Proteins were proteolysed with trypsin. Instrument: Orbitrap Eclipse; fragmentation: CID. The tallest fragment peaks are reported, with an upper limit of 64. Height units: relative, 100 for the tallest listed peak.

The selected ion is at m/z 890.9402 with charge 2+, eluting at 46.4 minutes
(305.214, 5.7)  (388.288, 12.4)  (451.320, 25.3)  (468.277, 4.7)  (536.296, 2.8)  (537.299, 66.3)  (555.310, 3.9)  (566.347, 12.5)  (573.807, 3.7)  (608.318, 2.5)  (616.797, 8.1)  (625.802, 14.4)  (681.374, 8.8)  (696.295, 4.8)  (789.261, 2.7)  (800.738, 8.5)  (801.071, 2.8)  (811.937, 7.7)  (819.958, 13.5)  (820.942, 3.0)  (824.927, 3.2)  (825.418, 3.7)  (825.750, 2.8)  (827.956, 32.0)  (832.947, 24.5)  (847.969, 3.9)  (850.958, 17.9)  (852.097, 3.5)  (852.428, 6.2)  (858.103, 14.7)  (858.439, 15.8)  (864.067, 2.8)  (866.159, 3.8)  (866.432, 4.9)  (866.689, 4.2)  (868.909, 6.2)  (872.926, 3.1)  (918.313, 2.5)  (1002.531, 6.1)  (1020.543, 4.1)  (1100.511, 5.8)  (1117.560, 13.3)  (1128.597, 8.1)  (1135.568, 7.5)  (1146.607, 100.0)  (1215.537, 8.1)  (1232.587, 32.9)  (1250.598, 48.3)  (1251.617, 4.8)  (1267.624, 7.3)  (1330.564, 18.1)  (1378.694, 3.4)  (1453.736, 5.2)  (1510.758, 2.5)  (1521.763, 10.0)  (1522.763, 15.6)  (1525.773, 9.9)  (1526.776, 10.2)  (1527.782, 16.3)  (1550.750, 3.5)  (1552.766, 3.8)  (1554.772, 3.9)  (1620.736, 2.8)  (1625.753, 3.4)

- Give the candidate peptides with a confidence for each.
  [TMTpro]-YS[Phospho]PPRDDDK[TMTpro]
Confidence: 0.99

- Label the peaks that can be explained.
  305.214 (whole tag), 451.320 (y1), 468.277 (b1), 537.299 (b2-H3PO4), 566.347 (y2), 573.807 (y7^2), 608.318 (y8-H3PO4^2), 616.797 (b8-H3PO4^2), 681.374 (y3), 696.295 (internal PPRDDD), 1002.531 (b6-H3PO4), 1100.511 (b6), 1117.560 (b7-H3PO4), 1128.597 (y7-H2O), 1146.607 (y7), 1215.537 (b7), 1232.587 (b8-H3PO4), 1330.564 (b8)

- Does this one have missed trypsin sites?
  1 skipped, after R5.

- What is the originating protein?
  E3 ubiquitin-protein ligase TRIP12 (Trip12, G5E870), residues 1048 to 1056.